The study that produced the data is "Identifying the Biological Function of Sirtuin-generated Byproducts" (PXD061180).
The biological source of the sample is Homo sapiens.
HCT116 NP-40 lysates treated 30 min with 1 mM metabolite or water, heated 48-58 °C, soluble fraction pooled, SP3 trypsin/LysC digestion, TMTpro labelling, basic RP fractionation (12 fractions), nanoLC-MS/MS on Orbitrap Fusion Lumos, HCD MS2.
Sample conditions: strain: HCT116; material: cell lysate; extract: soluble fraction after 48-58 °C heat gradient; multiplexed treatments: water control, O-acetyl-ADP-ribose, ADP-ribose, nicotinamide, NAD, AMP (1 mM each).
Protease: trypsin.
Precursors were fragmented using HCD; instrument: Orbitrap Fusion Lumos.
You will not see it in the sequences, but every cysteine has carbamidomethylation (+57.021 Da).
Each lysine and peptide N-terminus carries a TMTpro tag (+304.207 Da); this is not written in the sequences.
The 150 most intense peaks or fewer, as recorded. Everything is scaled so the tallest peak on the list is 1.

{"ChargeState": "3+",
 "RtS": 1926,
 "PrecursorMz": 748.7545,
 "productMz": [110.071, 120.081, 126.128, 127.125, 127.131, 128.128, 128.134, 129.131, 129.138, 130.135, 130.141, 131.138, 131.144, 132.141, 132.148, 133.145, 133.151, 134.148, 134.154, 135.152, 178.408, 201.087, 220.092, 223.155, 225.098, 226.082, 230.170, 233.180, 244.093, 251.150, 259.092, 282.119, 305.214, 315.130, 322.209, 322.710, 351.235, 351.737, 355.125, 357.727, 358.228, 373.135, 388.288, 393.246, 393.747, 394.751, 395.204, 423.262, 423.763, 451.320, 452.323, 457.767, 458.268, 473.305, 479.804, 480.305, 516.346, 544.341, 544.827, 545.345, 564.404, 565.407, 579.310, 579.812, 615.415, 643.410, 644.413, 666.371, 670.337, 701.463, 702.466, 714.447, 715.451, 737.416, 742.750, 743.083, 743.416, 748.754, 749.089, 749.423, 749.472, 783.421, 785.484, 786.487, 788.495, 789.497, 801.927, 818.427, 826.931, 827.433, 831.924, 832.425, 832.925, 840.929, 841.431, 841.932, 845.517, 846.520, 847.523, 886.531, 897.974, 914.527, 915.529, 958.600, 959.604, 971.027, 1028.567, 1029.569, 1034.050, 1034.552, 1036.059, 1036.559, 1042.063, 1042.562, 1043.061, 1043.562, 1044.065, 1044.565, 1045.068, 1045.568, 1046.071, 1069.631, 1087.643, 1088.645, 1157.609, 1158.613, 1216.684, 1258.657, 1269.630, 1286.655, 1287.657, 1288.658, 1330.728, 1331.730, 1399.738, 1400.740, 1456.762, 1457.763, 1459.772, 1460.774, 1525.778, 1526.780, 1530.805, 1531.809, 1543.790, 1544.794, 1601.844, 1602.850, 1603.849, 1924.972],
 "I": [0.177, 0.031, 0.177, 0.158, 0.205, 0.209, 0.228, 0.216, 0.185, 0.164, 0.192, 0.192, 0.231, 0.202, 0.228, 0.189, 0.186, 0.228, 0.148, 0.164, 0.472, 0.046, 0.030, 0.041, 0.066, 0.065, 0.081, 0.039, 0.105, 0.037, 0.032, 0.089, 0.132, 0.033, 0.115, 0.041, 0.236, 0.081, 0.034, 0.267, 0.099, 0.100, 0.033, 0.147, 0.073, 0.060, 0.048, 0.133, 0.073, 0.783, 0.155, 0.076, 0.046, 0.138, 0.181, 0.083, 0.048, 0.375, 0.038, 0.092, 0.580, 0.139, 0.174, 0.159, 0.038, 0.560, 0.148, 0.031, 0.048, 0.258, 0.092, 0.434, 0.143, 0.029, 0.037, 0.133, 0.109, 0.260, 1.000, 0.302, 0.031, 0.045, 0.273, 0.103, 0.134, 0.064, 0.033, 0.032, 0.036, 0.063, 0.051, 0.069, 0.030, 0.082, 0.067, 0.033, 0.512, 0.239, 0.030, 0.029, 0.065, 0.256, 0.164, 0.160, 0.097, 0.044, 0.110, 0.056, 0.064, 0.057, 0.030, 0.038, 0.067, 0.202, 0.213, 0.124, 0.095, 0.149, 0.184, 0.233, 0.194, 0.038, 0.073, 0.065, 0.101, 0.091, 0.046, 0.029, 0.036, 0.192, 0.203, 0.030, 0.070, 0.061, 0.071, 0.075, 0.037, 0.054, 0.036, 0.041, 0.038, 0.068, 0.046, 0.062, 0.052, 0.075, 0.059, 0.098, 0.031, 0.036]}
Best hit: PAAVAAENEEIGSHIK (confidence 99%)
Chemical formula: C86[13C]14H164N22[15N]4O31; Precursor error: +0.4 ppm; Intensity explained: 72%; Protein: Talin-1 (TLN1, Q9Y490); Measured neutral mass: 2243.242 Da; Residues the ladder does not order: P1-A2
Peak annotations:
451.320 y1
564.404 y2
701.463 y3
351.235 y3(2+)
788.495 y4
845.517 y5
423.262 y5(2+)
958.600 y6
479.804 y6(2+)
1087.643 y7
1216.684 y8
1330.728 y9
1459.772 y10
1530.805 y11
1601.844 y12
473.305 b2
544.341 b3
643.410 b4
714.447 b5
785.484 b6
914.527 b7
1028.567 b8
1157.609 b9
1286.655 b10
1399.738 b11
1456.762 b12
1543.790 b13
840.929 b14(2+)
1069.631 y7-H2O
1269.630 b10-NH3
1525.778 b13-H2O
831.924 b14-H2O(2+)
516.346 a3
615.415 a4
886.531 a7
1258.657 a10
742.750 prec-H2O(3+)
743.083 prec-NH3(3+)
748.754 prec(3+)
201.087 internal AE
223.155 internal HI-CO
225.098 internal SH
226.082 internal EN-H2O
244.093 internal EN
251.150 internal HI
259.092 internal EE
282.119 internal GSH
315.130 internal AEN
355.125 internal ENE-H2O
373.135 internal ENE
395.204 internal IGSH
110.071 imm(H)
305.214 cleaved tag
126.128 reporter ion
127.125 reporter ion
127.131 reporter ion
128.128 reporter ion
128.134 reporter ion
129.131 reporter ion
129.138 reporter ion
130.135 reporter ion
130.141 reporter ion
131.138 reporter ion
131.144 reporter ion
132.141 reporter ion
132.148 reporter ion
133.145 reporter ion
133.151 reporter ion
134.148 reporter ion
134.154 reporter ion
135.152 reporter ion
351.737 y3(2+) iso1
423.763 y5(2+) iso1
452.323 y1 iso1
480.305 y6(2+) iso1
545.345 b3 iso1
565.407 y2 iso1
644.413 b4 iso1
702.466 y3 iso1
715.451 b5 iso1
743.416 prec-NH3(3+) iso1
786.487 b6 iso1
789.497 y4 iso1
832.425 b14-H2O(2+) iso1
832.925 b14-H2O(2+) iso2
841.431 b14(2+) iso1
841.932 b14(2+) iso2
846.520 y5 iso1
847.523 y5 iso2
915.529 b7 iso1
959.604 y6 iso1
1029.569 b8 iso1
1088.645 y7 iso1
1158.613 b9 iso1
1287.657 b10 iso1
1288.658 b10 iso2
1331.730 y9 iso1
1400.740 b11 iso1
1457.763 b12 iso1
1460.774 y10 iso1
1526.780 b13-H2O iso1
1531.809 y11 iso1
1544.794 b13 iso1
1602.850 y12 iso1
1603.849 y12 iso2